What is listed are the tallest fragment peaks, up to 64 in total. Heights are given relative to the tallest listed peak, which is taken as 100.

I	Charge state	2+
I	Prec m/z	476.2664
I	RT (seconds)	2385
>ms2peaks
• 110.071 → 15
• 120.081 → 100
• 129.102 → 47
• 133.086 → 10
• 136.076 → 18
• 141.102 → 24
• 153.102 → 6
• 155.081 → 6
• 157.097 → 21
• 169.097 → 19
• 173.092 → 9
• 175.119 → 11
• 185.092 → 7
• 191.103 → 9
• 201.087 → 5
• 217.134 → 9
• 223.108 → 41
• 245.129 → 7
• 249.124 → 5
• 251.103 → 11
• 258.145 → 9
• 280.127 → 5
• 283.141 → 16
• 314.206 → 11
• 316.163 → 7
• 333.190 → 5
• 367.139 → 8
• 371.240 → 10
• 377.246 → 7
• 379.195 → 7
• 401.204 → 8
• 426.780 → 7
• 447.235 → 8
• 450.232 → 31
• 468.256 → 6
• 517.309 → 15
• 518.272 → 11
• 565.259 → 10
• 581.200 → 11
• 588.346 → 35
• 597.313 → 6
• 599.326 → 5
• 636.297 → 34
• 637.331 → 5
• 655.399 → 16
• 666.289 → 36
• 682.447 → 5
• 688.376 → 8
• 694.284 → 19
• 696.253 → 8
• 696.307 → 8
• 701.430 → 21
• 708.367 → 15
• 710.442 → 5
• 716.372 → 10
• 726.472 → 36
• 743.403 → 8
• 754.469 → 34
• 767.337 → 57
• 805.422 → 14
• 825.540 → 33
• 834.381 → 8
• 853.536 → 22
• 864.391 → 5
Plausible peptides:
  SYIAAISAR: confident
Monoisotopic mass: 950.5185 Da | Precursor error: -0.3 ppm | Share of listed intensity explained: 16% | Bond coverage: 5 of 8 | Precursor neutral mass: 950.518 Da | Order not shown by the fragments: S1-Y2, A5-I6, S7-A8
Peak assignments:
  136.08 imm(Y)
  175.12 y1
  223.11 a2
  251.10 b2
  316.16 y3-NH3
  333.19 y3
  517.31 y5
  588.35 y6
  701.43 y7

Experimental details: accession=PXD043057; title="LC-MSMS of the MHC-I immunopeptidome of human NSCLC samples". In terms of species, the sample is from Homo sapiens. Experimental condition: material: lung tumor tissue; clinical group: non-small cell lung carcinoma; extract: MHC class I immunoprecipitation (W6/32), eluted peptides. Digestion protocol: none (no protease). MS/MS acquired on orbitrap.